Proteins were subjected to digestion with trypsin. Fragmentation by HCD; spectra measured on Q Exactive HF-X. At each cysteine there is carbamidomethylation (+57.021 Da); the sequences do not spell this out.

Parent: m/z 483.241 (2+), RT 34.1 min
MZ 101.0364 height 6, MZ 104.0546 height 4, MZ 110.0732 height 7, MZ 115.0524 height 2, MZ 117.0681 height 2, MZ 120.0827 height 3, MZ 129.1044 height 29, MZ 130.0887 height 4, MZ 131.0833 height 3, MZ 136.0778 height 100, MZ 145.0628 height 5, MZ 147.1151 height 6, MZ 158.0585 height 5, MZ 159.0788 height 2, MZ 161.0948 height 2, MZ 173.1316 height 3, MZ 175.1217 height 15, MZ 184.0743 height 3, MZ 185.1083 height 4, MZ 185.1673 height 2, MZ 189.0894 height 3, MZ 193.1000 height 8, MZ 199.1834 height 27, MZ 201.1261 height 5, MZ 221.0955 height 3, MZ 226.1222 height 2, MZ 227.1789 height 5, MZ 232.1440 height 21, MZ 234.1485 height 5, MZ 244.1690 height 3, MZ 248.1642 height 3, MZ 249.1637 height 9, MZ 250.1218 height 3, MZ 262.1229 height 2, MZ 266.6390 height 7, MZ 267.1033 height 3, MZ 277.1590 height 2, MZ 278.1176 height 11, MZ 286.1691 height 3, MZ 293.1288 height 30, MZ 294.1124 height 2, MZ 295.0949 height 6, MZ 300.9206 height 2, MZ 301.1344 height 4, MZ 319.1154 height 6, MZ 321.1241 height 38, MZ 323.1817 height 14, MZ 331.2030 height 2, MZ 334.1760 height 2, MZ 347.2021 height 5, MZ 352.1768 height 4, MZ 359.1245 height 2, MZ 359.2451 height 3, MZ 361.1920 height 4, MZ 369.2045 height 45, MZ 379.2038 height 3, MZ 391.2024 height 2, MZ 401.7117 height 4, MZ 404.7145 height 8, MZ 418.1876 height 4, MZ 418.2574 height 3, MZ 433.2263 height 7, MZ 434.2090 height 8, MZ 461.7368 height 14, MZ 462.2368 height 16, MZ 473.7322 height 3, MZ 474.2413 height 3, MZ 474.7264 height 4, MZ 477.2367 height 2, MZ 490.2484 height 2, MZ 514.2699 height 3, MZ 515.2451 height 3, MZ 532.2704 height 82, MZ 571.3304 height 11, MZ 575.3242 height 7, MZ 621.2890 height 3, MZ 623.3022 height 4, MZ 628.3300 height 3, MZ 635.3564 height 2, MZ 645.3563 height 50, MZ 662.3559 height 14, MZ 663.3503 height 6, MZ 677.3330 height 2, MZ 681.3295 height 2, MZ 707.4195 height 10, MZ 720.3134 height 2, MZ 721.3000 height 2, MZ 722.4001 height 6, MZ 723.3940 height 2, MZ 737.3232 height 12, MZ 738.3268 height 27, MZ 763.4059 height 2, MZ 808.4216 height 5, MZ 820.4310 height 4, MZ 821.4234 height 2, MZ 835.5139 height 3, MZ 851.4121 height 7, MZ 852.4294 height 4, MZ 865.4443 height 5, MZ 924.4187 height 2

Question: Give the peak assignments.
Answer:
- 175.1217: y1 +R
- 232.1440: y2 +G
- 369.2045: y3 +H
- 532.2704: y4 +Y
- 266.6390: y4^2
- 645.3563: y5 +L
- 323.1817: y5^2
- 808.4216: y6 +Y
- 404.7145: y6^2
- 865.4443: y7 +G
- 433.2263: y7^2
- 101.0364: b1 +[Carbamyl]-G
- 158.0585: b2 +G
- 321.1241: b3 +Y
- 434.2090: b4 +L
- 352.1768: y3-NH3
- 515.2451: y4-NH3
- 628.3300: y5-NH3
- 293.1288: a3
- 474.7264: p-NH3^2
- 193.1000: int(GY-CO)
- 221.0955: int(GY)
- 249.1637: int(YL-CO)
- 277.1590: int(YL)
- 301.1344: int(YH)
- 110.0732: Imm-H
- 136.0778: Imm-Y

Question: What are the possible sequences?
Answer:
* [Carbamyl]-GGYLYHGR | highly likely